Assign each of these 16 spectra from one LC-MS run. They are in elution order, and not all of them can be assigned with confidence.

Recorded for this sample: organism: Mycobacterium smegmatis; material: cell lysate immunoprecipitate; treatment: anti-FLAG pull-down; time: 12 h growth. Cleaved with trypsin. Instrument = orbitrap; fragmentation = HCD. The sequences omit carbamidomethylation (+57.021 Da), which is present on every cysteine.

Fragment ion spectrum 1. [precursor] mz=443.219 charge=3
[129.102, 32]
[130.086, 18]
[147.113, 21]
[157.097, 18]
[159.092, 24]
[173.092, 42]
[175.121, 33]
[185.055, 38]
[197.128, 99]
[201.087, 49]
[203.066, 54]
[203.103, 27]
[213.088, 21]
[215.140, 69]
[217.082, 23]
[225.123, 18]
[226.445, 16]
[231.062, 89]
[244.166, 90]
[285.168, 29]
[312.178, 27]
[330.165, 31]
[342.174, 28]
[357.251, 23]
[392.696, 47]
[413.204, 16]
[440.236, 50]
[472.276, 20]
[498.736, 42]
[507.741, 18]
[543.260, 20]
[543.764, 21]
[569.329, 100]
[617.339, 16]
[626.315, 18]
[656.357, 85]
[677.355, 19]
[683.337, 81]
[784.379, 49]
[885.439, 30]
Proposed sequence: ELAETTGWQHR
Confidence: confident, 99%
Molecular formula: C57H86N18O19 | Calculated monoisotopic mass: 1326.6317 Da | Intensity explained: 37% | Cleavages seen: 9 of 10
Annotation: {"y1": 175.12, "y2": 312.18, "y3": 440.24, "y4": 626.32, "y5": 683.34, "y5++": 342.17, "y6": 784.38, "y6++": 392.70, "y7": 885.44, "y8++": 507.74, "y9++": 543.26, "y8-H2O++": 498.74, "b2-H2O": 225.12, "a2": 215.14, "imm(W)": 159.09, "y9++ 13C": 543.76}

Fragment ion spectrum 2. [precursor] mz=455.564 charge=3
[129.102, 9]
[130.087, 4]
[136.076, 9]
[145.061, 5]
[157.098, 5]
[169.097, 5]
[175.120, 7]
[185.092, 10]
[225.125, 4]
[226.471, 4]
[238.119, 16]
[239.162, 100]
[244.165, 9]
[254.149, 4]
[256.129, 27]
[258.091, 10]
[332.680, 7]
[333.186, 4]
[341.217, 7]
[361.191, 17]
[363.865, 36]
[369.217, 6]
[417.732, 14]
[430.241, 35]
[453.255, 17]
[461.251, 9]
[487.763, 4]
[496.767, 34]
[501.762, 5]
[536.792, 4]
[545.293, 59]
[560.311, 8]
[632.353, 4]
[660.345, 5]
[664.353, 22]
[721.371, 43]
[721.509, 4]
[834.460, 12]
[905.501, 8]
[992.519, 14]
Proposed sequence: GSMPSALGPHPSAR
Confidence: confident, 99%
Molecular formula: C57H93N19O18S | Calculated monoisotopic mass: 1363.6667 Da | Intensity explained: 67% | Cleavages seen: 10 of 13
Annotation: {"y1": 175.12, "y3": 333.19, "y4": 430.24, "y6": 664.35, "y6++": 332.68, "y7": 721.37, "y7++": 361.19, "y8": 834.46, "y8++": 417.73, "y9": 905.50, "y9++": 453.26, "y10": 992.52, "y10++": 496.77, "y11++": 545.29, "y11+++": 363.87, "b2": 145.06, "y10-H2O++": 487.76, "b3-H2O": 258.09, "internal PS-CO": 157.10, "internal PS": 185.09, "internal PSA-H2O": 238.12, "internal PSA": 256.13}

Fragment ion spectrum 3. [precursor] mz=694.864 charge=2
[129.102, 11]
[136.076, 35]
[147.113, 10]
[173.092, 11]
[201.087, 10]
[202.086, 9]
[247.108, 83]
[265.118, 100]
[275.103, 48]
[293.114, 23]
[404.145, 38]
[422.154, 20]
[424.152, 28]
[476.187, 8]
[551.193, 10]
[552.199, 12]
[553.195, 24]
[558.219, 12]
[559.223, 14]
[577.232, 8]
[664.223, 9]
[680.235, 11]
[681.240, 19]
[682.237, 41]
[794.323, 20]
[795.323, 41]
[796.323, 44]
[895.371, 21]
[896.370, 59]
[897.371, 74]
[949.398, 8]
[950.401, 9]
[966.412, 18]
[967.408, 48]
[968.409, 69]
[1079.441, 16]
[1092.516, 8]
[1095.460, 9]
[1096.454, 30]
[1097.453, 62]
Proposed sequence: ALIAEQASEIDTK
Confidence: tentative, 60%
Annotation: {"y1": 147.11, "y1-H2O": 129.10}

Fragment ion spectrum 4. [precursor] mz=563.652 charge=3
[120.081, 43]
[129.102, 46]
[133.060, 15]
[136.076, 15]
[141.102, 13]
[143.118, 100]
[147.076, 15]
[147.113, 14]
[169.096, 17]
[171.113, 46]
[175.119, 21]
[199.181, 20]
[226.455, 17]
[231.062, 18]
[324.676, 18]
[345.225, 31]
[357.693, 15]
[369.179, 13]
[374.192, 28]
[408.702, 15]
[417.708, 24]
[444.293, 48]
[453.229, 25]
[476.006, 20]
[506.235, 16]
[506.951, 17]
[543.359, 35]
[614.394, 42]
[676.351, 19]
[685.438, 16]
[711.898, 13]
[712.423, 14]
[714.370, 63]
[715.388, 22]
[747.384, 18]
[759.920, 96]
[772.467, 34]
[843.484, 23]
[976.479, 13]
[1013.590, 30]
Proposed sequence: AVPAAEHGIASAAVVVAR
Confidence: confident, 99%
Molecular formula: C74H125N23O22 | Calculated monoisotopic mass: 1687.9370 Da | Intensity explained: 54% | Cleavages seen: 9 of 17
Annotation: {"y1": 175.12, "y3": 345.23, "y4": 444.29, "y5": 543.36, "y6": 614.39, "y7": 685.44, "y8": 772.47, "y11": 1013.59, "y16++": 759.92, "y16+++": 506.95, "b2": 171.11, "b7": 676.35, "a2": 143.12, "internal PA-CO": 141.10, "internal PA": 169.10, "internal PAAE": 369.18, "internal PAAEH": 506.24}

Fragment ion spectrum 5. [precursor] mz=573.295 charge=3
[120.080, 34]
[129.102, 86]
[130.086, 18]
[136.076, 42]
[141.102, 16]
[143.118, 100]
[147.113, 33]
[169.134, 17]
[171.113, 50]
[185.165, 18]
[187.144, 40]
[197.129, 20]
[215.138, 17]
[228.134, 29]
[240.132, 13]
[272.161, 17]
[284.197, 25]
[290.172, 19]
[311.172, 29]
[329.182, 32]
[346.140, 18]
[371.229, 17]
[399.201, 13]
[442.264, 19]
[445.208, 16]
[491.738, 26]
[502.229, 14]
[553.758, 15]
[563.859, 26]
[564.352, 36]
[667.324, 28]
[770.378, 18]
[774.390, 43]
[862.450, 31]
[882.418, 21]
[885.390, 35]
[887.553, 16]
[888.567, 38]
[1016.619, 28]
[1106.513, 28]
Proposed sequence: GITINISHVEYQTDK
Confidence: fairly confident, 90%
Molecular formula: C75H120N20O26 | Calculated monoisotopic mass: 1716.8683 Da | Intensity explained: 49% | Cleavages seen: 6 of 14
Annotation: {"y1": 147.11, "y7": 882.42, "y9": 1106.51, "y9++": 553.76, "y11++": 667.32, "y13++": 774.39, "b2": 171.11, "b3": 272.16, "y1-H2O": 129.10, "y1-NH3": 130.09, "a2": 143.12, "internal TIN-H2O": 311.17, "internal TIN": 329.18, "internal ITIN": 442.26, "imm(Y)": 136.08}

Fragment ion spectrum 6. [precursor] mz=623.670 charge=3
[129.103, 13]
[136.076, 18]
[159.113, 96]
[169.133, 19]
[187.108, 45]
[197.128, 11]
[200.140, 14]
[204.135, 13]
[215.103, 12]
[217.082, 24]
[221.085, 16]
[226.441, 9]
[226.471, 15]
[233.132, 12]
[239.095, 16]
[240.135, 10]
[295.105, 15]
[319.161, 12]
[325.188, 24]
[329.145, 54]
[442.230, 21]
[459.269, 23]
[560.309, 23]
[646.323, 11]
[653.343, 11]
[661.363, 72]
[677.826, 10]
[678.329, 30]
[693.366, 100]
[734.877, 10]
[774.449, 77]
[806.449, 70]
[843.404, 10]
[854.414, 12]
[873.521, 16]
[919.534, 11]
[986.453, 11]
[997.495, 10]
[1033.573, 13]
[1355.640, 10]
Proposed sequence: AAPVQWSQQVLTTGNLR
Confidence: fairly confident, 90%
Molecular formula: C82H133N25O25 | Calculated monoisotopic mass: 1867.9904 Da | Intensity explained: 36% | Cleavages seen: 6 of 16
Annotation: {"y4": 459.27, "y6": 661.36, "y7": 774.45, "y8": 873.52, "b3": 240.14, "b6": 653.34, "y12-NH3++": 693.37, "internal PV-CO": 169.13, "internal PV": 197.13, "internal PVQ": 325.19}
Looks chimeric with: DVNLIGSAGFVR [z=2] - b2 215.10, b3 329.15, b4 442.23, y8 806.45, y9 919.53

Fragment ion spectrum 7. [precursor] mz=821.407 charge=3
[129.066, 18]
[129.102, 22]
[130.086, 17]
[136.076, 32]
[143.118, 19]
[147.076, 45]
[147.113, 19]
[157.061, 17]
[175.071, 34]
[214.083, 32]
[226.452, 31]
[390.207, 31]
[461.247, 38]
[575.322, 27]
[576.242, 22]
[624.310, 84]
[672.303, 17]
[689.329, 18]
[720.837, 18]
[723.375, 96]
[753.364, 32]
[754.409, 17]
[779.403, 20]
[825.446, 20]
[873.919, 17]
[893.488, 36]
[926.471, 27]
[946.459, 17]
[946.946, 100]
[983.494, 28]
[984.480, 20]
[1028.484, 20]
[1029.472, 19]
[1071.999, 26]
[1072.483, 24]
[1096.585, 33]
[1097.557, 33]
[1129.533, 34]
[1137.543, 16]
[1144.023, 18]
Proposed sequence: AVSALHEAFGLGGDDEAVVYAGTGR
Confidence: fairly confident, 90%
Molecular formula: C107H164N30O37 | Calculated monoisotopic mass: 2461.1874 Da | Intensity explained: 42% | Cleavages seen: 11 of 24
Annotation: {"y4": 390.21, "y5": 461.25, "y6": 624.31, "y7": 723.38, "y9": 893.49, "y11": 1137.54, "b8": 779.40, "b9": 926.47, "b10": 983.49, "b11": 1096.59, "b15++": 720.84, "a2": 143.12, "internal AG": 129.07, "imm(Y)": 136.08}

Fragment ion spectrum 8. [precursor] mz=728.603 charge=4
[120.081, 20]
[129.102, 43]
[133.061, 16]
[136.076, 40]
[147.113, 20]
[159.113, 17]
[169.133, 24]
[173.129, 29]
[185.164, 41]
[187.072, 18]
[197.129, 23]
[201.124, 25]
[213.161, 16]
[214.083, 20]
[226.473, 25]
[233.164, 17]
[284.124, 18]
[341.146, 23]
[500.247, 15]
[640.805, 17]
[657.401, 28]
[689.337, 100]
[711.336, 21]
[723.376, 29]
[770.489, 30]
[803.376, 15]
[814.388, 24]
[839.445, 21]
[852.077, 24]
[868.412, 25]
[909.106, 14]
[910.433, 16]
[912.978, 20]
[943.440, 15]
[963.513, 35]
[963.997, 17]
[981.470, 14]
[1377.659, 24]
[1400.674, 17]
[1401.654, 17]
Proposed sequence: GETALGEKYEVEDIPADLADKAEEYR
Confidence: fairly confident, 90%
Molecular formula: C126H195N31O48 | Calculated monoisotopic mass: 2910.3771 Da | Intensity explained: 33% | Cleavages seen: 7 of 25
Annotation: {"y7": 910.43, "y8": 981.47, "y11++": 640.81, "y12": 1377.66, "y12++": 689.34, "y14++": 803.38, "y24+++": 909.11, "b2": 187.07, "b13++": 711.34, "b4-H2O": 341.15, "internal PAD": 284.12, "imm(Y)": 136.08}

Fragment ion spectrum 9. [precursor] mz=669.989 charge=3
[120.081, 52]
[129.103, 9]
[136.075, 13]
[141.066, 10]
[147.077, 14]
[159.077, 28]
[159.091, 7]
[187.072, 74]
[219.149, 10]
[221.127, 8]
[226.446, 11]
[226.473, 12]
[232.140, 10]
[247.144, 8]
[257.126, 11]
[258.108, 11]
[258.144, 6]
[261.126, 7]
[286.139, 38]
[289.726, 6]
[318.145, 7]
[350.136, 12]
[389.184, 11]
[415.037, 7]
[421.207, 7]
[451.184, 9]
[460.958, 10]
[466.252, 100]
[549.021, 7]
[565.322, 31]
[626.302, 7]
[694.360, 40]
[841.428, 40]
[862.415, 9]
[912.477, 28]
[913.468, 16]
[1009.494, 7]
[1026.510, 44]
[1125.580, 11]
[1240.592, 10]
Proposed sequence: GEVFTSFDVNAFEVPHGR
Confidence: confident, 99%
Molecular formula: C91H130N24O28 | Calculated monoisotopic mass: 2006.9486 Da | Intensity explained: 74% | Cleavages seen: 11 of 17
Annotation: {"y2": 232.14, "y4": 466.25, "y5": 565.32, "y6": 694.36, "y7": 841.43, "y8": 912.48, "y9": 1026.51, "y10": 1125.58, "y11": 1240.59, "b2": 187.07, "b3": 286.14, "y9-NH3": 1009.49, "a2": 159.08, "a3": 258.14, "internal VF-CO": 219.15, "internal VF": 247.14, "internal SFD": 350.14, "internal TSFD": 451.18, "imm(F)": 120.08}

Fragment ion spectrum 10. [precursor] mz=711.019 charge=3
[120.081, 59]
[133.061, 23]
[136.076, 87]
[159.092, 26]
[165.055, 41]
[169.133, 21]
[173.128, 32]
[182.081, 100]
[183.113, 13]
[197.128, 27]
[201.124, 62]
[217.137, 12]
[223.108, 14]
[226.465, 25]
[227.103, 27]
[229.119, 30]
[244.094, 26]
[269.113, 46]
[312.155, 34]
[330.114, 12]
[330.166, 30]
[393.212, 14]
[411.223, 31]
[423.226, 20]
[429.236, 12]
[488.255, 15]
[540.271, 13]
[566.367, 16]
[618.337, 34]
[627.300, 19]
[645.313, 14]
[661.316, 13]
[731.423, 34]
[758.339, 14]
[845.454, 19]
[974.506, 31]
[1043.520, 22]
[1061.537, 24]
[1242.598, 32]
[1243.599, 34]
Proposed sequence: EVTVESMIPVVNHAINESY
Confidence: fairly confident, 90%
Molecular formula: C93H147N23O32S | Calculated monoisotopic mass: 2130.0303 Da | Intensity explained: 57% | Cleavages seen: 7 of 18
Annotation: {"y1": 182.08, "y2": 269.11, "y11": 1242.60, "b2": 229.12, "b3": 330.17, "b4": 429.24, "b6": 645.31, "b3-H2O": 312.16, "b4-H2O": 411.22, "b5-H2O": 540.27, "b6-H2O": 627.30, "b7-H2O": 758.34, "a2": 201.12, "internal PV-CO": 169.13, "internal PV": 197.13, "internal NE": 244.09, "internal PVVNHA": 618.34, "imm(Y)": 136.08, "y11 13C": 1243.60}

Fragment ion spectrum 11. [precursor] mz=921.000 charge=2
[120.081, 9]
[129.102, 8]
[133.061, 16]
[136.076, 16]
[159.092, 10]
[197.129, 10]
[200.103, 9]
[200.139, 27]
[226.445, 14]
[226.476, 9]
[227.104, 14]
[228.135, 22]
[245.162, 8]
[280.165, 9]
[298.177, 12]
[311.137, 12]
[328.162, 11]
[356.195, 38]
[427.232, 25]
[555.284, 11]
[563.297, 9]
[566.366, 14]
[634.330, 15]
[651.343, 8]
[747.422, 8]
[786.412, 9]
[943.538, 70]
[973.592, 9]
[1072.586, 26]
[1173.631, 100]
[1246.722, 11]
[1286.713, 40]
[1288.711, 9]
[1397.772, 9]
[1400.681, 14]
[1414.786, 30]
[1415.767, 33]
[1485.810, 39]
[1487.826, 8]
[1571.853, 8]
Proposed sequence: NLQAQITEPVLASLMGR
Confidence: confident, 99%
Molecular formula: C79H137N23O25S | Calculated monoisotopic mass: 1839.9877 Da | Intensity explained: 69% | Cleavages seen: 10 of 16
Annotation: {"y5": 563.30, "y6": 634.33, "y7": 747.42, "y9": 943.54, "y10": 1072.59, "y11": 1173.63, "y12": 1286.71, "y13": 1414.79, "y14": 1485.81, "b2": 228.14, "b3": 356.20, "b4": 427.23, "b5": 555.28, "y13-NH3": 1397.77, "b6-NH3": 651.34, "a2": 200.14, "internal PV": 197.13, "internal QA": 200.10, "internal EP": 227.10, "internal QAQ": 328.16}

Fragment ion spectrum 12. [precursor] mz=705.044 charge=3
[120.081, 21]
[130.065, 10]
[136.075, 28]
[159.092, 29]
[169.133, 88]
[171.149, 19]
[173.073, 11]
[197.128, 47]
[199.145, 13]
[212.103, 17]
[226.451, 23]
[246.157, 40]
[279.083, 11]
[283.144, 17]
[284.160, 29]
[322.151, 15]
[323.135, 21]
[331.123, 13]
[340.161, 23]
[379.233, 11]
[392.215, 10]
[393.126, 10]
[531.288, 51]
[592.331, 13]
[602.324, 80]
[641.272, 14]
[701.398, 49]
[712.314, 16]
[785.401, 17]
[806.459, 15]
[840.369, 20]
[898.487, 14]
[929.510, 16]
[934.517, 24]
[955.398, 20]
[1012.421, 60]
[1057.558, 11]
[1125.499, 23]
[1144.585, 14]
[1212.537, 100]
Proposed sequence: VVTDALADIASGADLVAGLDAR
Confidence: fairly confident, 90%
Molecular formula: C90H153N25O33 | Calculated monoisotopic mass: 2112.1063 Da | Intensity explained: 32% | Cleavages seen: 10 of 21
Annotation: {"y2": 246.16, "y5": 531.29, "y6": 602.32, "y7": 701.40, "y9": 929.51, "y11": 1057.56, "y12": 1144.59, "b2": 199.15, "b8": 785.40, "b9": 898.49, "a2": 171.15, "internal SGAD": 331.12}

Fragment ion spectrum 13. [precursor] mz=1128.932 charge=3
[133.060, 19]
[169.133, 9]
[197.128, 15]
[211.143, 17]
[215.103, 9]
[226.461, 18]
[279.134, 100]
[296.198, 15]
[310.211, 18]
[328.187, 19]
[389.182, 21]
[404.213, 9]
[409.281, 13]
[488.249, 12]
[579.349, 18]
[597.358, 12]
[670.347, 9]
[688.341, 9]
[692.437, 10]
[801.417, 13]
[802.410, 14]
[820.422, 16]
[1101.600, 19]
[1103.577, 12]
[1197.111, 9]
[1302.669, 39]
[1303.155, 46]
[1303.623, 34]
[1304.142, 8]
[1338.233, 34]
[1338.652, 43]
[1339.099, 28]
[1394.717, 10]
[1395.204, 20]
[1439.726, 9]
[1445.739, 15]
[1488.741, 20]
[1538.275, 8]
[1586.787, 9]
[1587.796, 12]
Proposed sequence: IPVVSTIAPDADGVVHNINADTAAAALAEALGAEK
Confidence: tentative, 60%
Annotation: {"y4": 404.21, "y17": 1586.79, "y23++": 1103.58, "y29++": 1394.72, "y31++": 1488.74, "y32++": 1538.28, "y33++": 1587.80, "b2": 211.14, "b3": 310.21, "b4": 409.28, "b6": 597.36, "b6-H2O": 579.35, "b7-H2O": 692.44, "internal PVV": 296.20}

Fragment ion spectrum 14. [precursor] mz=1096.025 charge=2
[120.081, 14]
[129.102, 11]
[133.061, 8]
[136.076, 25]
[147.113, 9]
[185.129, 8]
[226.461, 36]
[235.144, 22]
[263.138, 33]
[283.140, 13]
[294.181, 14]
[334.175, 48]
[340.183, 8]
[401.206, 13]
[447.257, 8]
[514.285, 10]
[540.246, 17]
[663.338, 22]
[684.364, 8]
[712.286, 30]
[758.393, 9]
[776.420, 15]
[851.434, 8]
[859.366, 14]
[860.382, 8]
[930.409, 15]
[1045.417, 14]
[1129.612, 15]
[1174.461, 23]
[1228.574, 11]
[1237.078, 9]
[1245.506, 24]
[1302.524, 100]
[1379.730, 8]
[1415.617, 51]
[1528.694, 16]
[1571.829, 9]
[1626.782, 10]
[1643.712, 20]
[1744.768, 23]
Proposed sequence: YVALTDILGAEDAFGDMDFK
Confidence: fairly confident, 90%
Molecular formula: C99H147N21O33S | Calculated monoisotopic mass: 2190.0191 Da | Intensity explained: 77% | Cleavages seen: 16 of 19
Annotation: {"y1": 147.11, "y2": 294.18, "y4": 540.25, "y6": 712.29, "y7": 859.37, "y8": 930.41, "y9": 1045.42, "y10": 1174.46, "y11": 1245.51, "y12": 1302.52, "y13": 1415.62, "y14": 1528.69, "y15": 1643.71, "y16": 1744.77, "b2": 263.14, "b3": 334.18, "b4": 447.26, "b6": 663.34, "b7": 776.42, "y1-H2O": 129.10, "b7-H2O": 758.39, "a2": 235.14, "internal AL": 185.13, "imm(F)": 120.08, "imm(Y)": 136.08}

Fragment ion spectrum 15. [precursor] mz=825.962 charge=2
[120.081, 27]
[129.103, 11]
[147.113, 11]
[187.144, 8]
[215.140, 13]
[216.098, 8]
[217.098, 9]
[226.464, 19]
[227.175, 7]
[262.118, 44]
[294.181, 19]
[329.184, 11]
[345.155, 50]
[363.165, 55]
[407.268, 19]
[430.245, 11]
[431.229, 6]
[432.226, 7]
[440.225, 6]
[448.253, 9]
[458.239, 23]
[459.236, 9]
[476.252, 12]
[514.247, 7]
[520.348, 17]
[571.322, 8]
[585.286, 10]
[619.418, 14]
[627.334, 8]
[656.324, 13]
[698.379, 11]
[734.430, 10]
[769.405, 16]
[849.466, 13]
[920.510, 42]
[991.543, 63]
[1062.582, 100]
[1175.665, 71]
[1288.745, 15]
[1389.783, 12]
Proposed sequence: FNTLLAAADDVLLFK
Confidence: confident, 99%
Molecular formula: C78H123N17O22 | Calculated monoisotopic mass: 1649.9029 Da | Intensity explained: 83% | Cleavages seen: 12 of 14
Annotation: {"y1": 147.11, "y2": 294.18, "y3": 407.27, "y4": 520.35, "y5": 619.42, "y7": 849.47, "y8": 920.51, "y9": 991.54, "y10": 1062.58, "y11": 1175.67, "y12": 1288.75, "y13": 1389.78, "b2": 262.12, "b3": 363.17, "b4": 476.25, "y1-H2O": 129.10, "b3-H2O": 345.16, "b4-H2O": 458.24, "b5-H2O": 571.32, "a4": 448.25, "internal TL-CO": 187.14, "internal TL": 215.14, "internal NT": 216.10, "internal LL": 227.18, "internal NTL": 329.18, "imm(F)": 120.08}

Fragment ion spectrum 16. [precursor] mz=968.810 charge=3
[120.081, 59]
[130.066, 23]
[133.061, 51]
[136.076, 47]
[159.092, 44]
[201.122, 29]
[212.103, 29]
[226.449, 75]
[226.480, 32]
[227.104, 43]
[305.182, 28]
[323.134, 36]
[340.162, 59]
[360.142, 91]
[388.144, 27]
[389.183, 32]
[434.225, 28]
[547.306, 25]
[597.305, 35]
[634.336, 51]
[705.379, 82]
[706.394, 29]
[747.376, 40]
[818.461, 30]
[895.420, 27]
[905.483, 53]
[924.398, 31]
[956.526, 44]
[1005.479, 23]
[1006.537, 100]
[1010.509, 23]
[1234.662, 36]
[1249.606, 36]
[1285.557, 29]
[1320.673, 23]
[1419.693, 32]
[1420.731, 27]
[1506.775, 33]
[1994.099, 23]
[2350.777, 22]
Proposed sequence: IASNFDVFDFELSGQDITSIASLETGK
Confidence: fairly confident, 90%
Molecular formula: C129H198N30O46 | Calculated monoisotopic mass: 2903.4076 Da | Intensity explained: 39% | Cleavages seen: 12 of 26
Annotation: {"y3": 305.18, "y4": 434.23, "y5": 547.31, "y6": 634.34, "y7": 705.38, "y8": 818.46, "y9": 905.48, "y10": 1006.54, "y12": 1234.66, "y15": 1506.78, "b7": 747.38, "b11": 1285.56, "internal SGQD": 388.14, "imm(F)": 120.08}